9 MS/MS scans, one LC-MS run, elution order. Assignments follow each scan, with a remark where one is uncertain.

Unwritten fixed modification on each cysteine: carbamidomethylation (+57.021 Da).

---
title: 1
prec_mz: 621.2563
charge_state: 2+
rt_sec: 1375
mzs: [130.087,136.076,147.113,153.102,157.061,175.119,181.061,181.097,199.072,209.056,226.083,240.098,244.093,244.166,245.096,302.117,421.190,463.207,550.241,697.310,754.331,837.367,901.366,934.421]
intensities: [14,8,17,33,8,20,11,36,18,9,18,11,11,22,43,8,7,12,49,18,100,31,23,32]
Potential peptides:
- ENPM(ox)GFSCQR - high
Protein: Complement C3 (C3, A0A9L0RG95)
Matched peaks: 175.119: y1 | 463.207: y3 | 550.241: y4 | 697.310: y5 | 754.331: y6 | 901.366: y7 | 244.093: b2 | 837.367: y7-CH4SO | 934.421: y8-CH4SO | 226.083: b2-H2O | 245.096: internal PM(ox) | 302.117: internal PM(ox)G

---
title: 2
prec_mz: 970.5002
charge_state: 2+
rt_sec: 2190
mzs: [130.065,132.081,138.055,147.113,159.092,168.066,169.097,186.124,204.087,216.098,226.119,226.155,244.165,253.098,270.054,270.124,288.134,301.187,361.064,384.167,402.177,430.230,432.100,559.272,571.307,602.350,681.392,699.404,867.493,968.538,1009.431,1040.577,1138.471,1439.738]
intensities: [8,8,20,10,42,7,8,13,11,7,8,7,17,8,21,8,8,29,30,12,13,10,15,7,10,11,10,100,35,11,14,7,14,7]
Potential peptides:
- WTNVGTGNAATPAPPSTGLK - fairly high
Protein: Amyloid beta A4 precursor protein-binding family B member 1-interacting protein (APBB1IP, F6WE40)
Matched peaks: 147.113: y1 | 602.350: y6 | 699.404: y7 | 867.493: y9 | 968.538: y10 | 1439.738: y16 | 288.134: b2 | 402.177: b3 | 681.392: y7-H2O | 270.124: b2-H2O | 384.167: b3-H2O | 169.097: internal PA | 216.098: internal TN | 159.092: Imm-W

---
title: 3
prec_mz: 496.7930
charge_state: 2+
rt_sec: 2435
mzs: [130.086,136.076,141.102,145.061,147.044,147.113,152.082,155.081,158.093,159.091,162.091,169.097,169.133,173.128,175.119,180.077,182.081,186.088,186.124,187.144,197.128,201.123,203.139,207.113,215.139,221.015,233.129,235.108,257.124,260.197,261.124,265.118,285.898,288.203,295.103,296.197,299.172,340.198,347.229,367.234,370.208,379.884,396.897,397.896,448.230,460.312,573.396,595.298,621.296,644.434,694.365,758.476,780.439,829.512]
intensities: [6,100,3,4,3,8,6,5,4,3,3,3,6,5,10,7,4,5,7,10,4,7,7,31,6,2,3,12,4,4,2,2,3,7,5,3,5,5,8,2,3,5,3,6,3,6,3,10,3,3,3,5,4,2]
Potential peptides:
- YANALLSLK - high
Protein: IQ motif containing GTPase activating protein 2 (IQGAP2, F6V6L8)
Matched peaks: 147.113: y1 | 260.197: y2 | 347.229: y3 | 460.312: y4 | 573.396: y5 | 644.434: y6 | 758.476: y7 | 829.512: y8 | 235.108: b2 | 130.086: y1-NH3 | 207.113: a2 | 158.093: internal AN-CO | 173.128: internal LS-CO | 186.088: internal AN | 201.123: internal LS | 257.124: internal ANA | 299.172: internal NAL | 370.208: internal ANAL | 136.076: Imm-Y

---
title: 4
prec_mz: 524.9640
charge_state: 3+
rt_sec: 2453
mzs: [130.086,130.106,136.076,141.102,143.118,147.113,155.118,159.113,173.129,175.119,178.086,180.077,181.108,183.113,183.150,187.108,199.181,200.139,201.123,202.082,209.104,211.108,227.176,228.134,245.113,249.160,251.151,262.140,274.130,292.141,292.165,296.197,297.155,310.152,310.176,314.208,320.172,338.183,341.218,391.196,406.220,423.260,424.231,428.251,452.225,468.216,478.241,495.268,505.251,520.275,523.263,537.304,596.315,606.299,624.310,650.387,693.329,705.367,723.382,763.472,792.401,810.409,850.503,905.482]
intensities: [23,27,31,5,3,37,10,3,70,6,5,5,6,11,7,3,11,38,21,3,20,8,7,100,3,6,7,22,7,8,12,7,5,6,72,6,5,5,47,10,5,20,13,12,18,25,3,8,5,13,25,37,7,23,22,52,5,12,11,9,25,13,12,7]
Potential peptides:
- GGSLHATVSIINIYK - high
Protein: Procollagen C-endopeptidase enhancer 2 (PCOLCE2, A0A9L0S491)
Matched peaks: 147.113: y1 | 310.176: y2 | 423.260: y3 | 537.304: y4 | 650.387: y5 | 763.472: y6 | 850.503: y7 | 202.082: b3 | 452.225: b5 | 523.263: b6 | 624.310: b7 | 723.382: b8 | 810.409: b9 | 130.086: y1-NH3 | 292.165: y2-H2O | 520.275: y4-NH3 | 297.155: b4-H2O | 505.251: b6-H2O | 606.299: b7-H2O | 705.367: b8-H2O | 792.401: b9-H2O | 905.482: b10-H2O | 424.231: a5 | 495.268: a6 | 596.315: a7 | 159.113: internal VS-CO | 173.129: internal SL-CO | 181.108: internal HA-CO | 183.113: internal SL-H2O | 187.108: internal VS | 199.181: internal II-CO | 200.139: internal IN-CO | 201.123: internal SL | 209.104: internal HA | 227.176: internal II | 228.134: internal IN | 251.151: internal LH | 292.141: internal HAT-H2O | 296.197: internal SII-H2O | 310.152: internal HAT | 314.208: internal SII | 320.172: internal SLH-H2O | 338.183: internal SLH | 341.218: internal IIN | 391.196: internal NIY | 428.251: internal SIIN | 136.076: Imm-Y

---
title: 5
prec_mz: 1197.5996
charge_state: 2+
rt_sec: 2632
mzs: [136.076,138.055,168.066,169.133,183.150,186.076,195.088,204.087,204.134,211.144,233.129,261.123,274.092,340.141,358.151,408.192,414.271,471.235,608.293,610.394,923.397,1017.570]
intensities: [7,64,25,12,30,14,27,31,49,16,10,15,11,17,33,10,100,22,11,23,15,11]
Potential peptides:
- HGYLHAEDYYKPYFPVPIGK - fairly high
Protein: Complement factor H (CFH, F7E3H8)
Matched peaks: 204.134: y2 | 414.271: y4 | 610.394: y6 | 1017.570: y9 | 195.088: b2 | 358.151: b3 | 471.235: b4 | 608.293: b5 | 923.397: b8 | 340.141: b3-H2O | 183.150: internal PI-CO | 211.144: internal PI | 233.129: internal PY-CO | 261.123: internal PY | 408.192: internal PYF | 136.076: Imm-Y

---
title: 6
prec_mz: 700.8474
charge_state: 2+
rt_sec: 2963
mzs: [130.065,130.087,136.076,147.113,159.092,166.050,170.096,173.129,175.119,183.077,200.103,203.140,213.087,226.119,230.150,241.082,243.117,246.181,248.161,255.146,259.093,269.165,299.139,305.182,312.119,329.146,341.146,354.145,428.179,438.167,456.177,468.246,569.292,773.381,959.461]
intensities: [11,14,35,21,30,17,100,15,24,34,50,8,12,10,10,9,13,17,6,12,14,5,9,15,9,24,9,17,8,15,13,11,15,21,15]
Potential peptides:
- AQELWGFTYGTK - high
Protein: Transcobalamin-2 (TCN2, A0A9L0TR27)
Matched peaks: 147.113: y1 | 248.161: y2 | 305.182: y3 | 468.246: y4 | 569.292: y5 | 773.381: y7 | 959.461: y8 | 200.103: b2 | 329.146: b3 | 130.087: y1-NH3 | 230.150: y2-H2O | 183.077: b2-NH3 | 312.119: b3-NH3 | 136.076: Imm-Y | 159.092: Imm-W

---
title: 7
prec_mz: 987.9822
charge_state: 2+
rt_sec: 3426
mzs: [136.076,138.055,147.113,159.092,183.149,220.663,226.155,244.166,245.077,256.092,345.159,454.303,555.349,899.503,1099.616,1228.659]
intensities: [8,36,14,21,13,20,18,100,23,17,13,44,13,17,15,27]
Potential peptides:
- GTDECAIESIAMAATPIPK - fairly high
Matched peaks: 147.113: y1 | 244.166: y2 | 454.303: y4 | 555.349: y5 | 899.503: y9 | 1099.616: y11 | 1228.659: y12 | 226.155: y2-H2O | 256.092: b3-H2O | 245.077: internal DE | 345.159: internal CAI

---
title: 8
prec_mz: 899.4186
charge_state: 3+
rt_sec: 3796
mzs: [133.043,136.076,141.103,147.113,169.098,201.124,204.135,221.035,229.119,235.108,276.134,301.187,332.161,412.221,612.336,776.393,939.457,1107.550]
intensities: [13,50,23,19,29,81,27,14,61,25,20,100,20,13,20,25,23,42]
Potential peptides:
- DLLGGGVSVEDCCLNPAYAFQEPGK - fairly high
Protein: Complement factor properdin (CFP, F6SP74)
Matched peaks: 147.113: y1 | 204.135: y2 | 301.187: y3 | 776.393: y7 | 939.457: y8 | 1107.550: y10 | 229.119: b2 | 612.336: b7 | 412.221: y4-H2O | 201.124: a2 | 141.103: internal PA-CO | 169.098: internal PA | 235.108: internal AY | 276.134: internal FQ | 332.161: internal PAY | 133.043: Imm-C(cam) | 136.076: Imm-Y

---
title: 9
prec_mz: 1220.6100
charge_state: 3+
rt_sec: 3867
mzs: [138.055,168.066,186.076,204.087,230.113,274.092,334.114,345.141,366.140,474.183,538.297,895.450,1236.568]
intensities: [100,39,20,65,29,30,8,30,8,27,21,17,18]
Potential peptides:
- TQDEIPALSVSRPQTGLSFLGPEPEDLEDLYSR - low
Matched peaks: 538.297: y4 | 895.450: y7 | 1236.568: y10 | 230.113: b2 | 345.141: b3 | 474.183: b4

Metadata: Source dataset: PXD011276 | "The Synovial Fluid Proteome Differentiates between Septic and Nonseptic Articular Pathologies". The sample was taken from Equus caballus. Proteins were cut into peptides with trypsin. Mass spectrometer used: Q Exactive.